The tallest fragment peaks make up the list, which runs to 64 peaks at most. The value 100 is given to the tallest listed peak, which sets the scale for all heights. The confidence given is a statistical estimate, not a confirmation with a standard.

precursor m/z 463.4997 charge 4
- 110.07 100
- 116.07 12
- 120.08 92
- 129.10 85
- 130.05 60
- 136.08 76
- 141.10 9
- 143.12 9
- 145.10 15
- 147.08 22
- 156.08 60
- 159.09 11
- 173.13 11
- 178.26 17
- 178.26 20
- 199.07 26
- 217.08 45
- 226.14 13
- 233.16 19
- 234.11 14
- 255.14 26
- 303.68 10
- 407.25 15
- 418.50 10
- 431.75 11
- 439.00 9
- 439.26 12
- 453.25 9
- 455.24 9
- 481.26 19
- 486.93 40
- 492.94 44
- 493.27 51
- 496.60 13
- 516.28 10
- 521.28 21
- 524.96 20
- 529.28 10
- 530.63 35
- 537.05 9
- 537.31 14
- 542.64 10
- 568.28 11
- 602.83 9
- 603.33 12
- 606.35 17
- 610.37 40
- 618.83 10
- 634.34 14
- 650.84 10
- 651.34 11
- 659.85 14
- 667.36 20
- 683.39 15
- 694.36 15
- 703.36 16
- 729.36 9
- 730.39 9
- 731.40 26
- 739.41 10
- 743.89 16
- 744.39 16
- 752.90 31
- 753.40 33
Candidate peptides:
* EARKLWEYKNSVISQ (90%)
Formula: C83H131N23O25
Backbone bonds with an ion: 6 of 14
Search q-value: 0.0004
Taxon: Homo sapiens
Observed mass: 1849.970 Da
Peak identities:
m/z 147.08: y1
m/z 234.11: y2
m/z 602.83: b9^2
m/z 659.85: b10^2
m/z 703.36: b11^2
m/z 752.90: b12^2
m/z 130.05: y1-17
m/z 217.08: y2-17
m/z 650.84: b10-18^2
m/z 651.34: b10-17^2
m/z 694.36: b11-18^2
m/z 743.89: b12-18^2
m/z 744.39: b12-17^2
m/z 136.08: imm(Y)
m/z 159.09: imm(W)
m/z 603.33: b9^2 isotope
m/z 753.40: b12^2 isotope

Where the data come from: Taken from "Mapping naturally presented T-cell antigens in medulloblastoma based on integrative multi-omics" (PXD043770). Sample: Homo sapiens. The sample: material: brain tumor tissue; clinical group: medulloblastoma; extract: HLA class II immunoprecipitation (Tü39 and L243). The experiment did not involve protease digestion of the sample. The instrument was Orbitrap Fusion Lumos, and the fragmentation method was HCD.